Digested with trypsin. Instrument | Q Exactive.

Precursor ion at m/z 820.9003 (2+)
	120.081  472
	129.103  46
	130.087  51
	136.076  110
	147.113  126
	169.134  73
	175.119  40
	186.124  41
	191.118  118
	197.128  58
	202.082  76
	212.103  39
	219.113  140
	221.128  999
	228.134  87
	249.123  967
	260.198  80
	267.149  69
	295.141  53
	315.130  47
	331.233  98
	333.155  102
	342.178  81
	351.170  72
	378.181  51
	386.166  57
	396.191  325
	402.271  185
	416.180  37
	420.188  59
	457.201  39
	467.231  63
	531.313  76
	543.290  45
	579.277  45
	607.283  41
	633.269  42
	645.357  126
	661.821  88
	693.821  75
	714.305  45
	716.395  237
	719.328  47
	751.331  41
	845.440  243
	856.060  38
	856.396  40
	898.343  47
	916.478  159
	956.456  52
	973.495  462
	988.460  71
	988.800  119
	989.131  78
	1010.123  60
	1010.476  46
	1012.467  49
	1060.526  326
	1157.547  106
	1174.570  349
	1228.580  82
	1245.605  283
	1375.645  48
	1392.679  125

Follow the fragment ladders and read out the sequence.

The uncharged mass of the precursor at m/z 820.9003 (2+) is 1639.786 Da.

y ions read from the C-terminal end; the starting point is water plus a proton (19.018):
y1 147.113: +128.095 = K
y2 260.198: +113.085 = L/I
y3 331.233: +71.035 = A
y4 402.271: +71.038 = A
y5 531.313: +129.042 = E
y6 645.357: +114.044 = N
y7 716.395: +71.038 = A
y8 845.440: +129.045 = E
y9 916.478: +71.038 = A
y10 973.495: +57.017 = G
y11 1060.526: +87.031 = S
y12 1174.570: +114.044 = N
y13 1245.605: +71.035 = A
y14 1392.679: +147.074 = F
From the last y ion up to MH+: 248.11 = maybe F + T; order not shown

b ladder from the N-terminus, baseline proton = 1.007:
b2 249.123: +248.116 = maybe F + T; order not shown
b3 396.191: +147.068 = F
b4 467.231: +71.040 = A

These singly charged ions give only part of the sequence: (248.116 Da)FANSGAEANEAALK. L stands for leucine or isoleucine, which have the same mass.

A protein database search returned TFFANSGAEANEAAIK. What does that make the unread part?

248.116 Da is TF, whose residues add up to 248.116.
Whole peptide: calculated 1639.784 Da, measured 1639.786.

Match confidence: 99%
Annotated peaks:
* 147.11 = y1
* 260.20 = y2
* 331.23 = y3
* 402.27 = y4
* 531.31 = y5
* 645.36 = y6
* 716.40 = y7
* 845.44 = y8
* 916.48 = y9
* 973.50 = y10
* 1060.53 = y11
* 1174.57 = y12
* 1245.61 = y13
* 1392.68 = y14
* 249.12 = b2
* 396.19 = b3
* 467.23 = b4
* 129.10 = y1-H2O
* 130.09 = y1-NH3
* 1157.55 = y12-NH3
* 579.28 = y12-NH3++
* 1228.58 = y13-NH3
* 1375.65 = y14-NH3
* 378.18 = b3-H2O
* 221.13 = a2
* 191.12 = int FA-CO
* 202.08 = int NS
* 219.11 = int FA
* 315.13 = int EAN
* 333.16 = int FAN
* 386.17 = int AEAN
* 420.19 = int FANS
* 120.08 = F immonium